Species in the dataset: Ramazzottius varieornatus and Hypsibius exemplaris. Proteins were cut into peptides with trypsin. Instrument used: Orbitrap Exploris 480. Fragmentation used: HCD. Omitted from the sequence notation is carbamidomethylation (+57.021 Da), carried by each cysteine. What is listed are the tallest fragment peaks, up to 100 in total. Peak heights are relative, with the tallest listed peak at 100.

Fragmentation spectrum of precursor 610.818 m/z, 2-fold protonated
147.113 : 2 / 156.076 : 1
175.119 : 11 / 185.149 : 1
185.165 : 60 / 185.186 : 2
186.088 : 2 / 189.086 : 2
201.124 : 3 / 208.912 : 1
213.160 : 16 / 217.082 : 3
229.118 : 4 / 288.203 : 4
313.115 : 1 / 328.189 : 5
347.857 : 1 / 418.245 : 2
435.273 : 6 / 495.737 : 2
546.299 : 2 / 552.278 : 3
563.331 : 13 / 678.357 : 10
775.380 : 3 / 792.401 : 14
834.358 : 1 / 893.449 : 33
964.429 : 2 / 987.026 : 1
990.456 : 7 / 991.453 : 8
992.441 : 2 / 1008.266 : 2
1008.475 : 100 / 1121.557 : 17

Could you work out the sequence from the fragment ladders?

A neutral mass of 1219.621 Da follows from the precursor at m/z 610.818 with charge 2+.

The y series goes from the C-terminus, and its starting value is water plus a proton (19.018):
y1 175.119: +156.101 = R
y2 288.203: +113.084 = L/I
y3 435.273: +147.070 = F
y4 563.331: +128.058 = Q
y5 678.357: +115.026 = D
y6 792.401: +114.044 = N
y7 893.449: +101.048 = T
y8 1008.475: +115.026 = D
y9 1121.557: +113.082 = L/I
From the final y ion to the full peptide (MH+): 99.07 = V

b fragments, read from the N-terminus, starting with one proton (1.007):
b2 213.160: +212.153 = possibly L/I + V (order not shown)
b3 328.189: +115.029 = D

Match: VLDTNDQFLR, calculated mass 1219.620 Da. The masses do not tell L from I, so that choice is not read from the ladders.

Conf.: 99%
Fragment ions: 175.119 -> y1, 288.203 -> y2, 435.273 -> y3, 563.331 -> y4, 678.357 -> y5, 792.401 -> y6, 893.449 -> y7, 1008.475 -> y8, 1121.557 -> y9, 213.160 -> b2, 328.189 -> b3, 418.245 -> y3-NH3, 546.299 -> y4-NH3, 775.380 -> y6-NH3, 990.456 -> y8-H2O, 991.453 -> y8-NH3, 495.737 -> y8-H2O++, 552.278 -> y9-H2O++, 185.165 -> a2, 189.086 -> internal-DT-CO, 201.124 -> internal-LD-CO, 217.082 -> internal-DT, 229.118 -> internal-LD